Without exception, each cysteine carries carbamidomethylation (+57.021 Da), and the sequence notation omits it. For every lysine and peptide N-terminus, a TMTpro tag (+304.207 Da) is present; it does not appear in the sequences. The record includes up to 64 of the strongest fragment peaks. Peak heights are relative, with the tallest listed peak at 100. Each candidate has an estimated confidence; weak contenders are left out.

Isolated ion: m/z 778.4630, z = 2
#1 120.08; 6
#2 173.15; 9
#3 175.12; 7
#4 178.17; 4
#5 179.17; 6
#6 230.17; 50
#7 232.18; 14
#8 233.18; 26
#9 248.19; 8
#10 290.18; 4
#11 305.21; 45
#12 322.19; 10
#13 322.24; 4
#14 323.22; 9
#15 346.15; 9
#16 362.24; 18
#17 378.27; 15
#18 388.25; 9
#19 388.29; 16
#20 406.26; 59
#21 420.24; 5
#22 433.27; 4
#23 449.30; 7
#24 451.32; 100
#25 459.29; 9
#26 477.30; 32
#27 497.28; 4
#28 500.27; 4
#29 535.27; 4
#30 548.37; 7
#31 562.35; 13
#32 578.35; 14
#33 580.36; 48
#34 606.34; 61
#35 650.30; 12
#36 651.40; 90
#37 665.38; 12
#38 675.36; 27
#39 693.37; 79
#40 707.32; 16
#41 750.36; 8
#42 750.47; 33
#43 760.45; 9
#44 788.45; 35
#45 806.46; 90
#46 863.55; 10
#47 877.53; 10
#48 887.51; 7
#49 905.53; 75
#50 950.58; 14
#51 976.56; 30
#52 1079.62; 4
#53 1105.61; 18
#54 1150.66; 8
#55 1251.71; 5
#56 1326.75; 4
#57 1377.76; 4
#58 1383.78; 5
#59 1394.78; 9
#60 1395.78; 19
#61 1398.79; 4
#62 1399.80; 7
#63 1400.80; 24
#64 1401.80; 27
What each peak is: 451.32 = y1, 580.36 = y2, 651.40 = y3, 750.47 = y4, 1079.62 = y7, 1150.66 = y8, 406.26 = b1, 477.30 = b2, 806.46 = b5, 905.53 = b6, 976.56 = b7, 1105.61 = b8, 562.35 = y2-H2O, 459.29 = b2-H2O, 788.45 = b5-H2O, 887.51 = b6-H2O, 378.27 = a1, 449.30 = a2, 877.53 = a6, 305.21 = tag ion
Best match: TALDTVAEK, 75%
Measured neutral mass: 1554.911 Da

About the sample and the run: The sample derives from Rattus norvegicus. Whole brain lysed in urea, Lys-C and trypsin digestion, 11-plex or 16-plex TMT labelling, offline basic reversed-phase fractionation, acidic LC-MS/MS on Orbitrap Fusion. The sample: material: whole brain. The sample was digested using trypsin. Mass spectrometer: Orbitrap Fusion. Fragmentation method: HCD.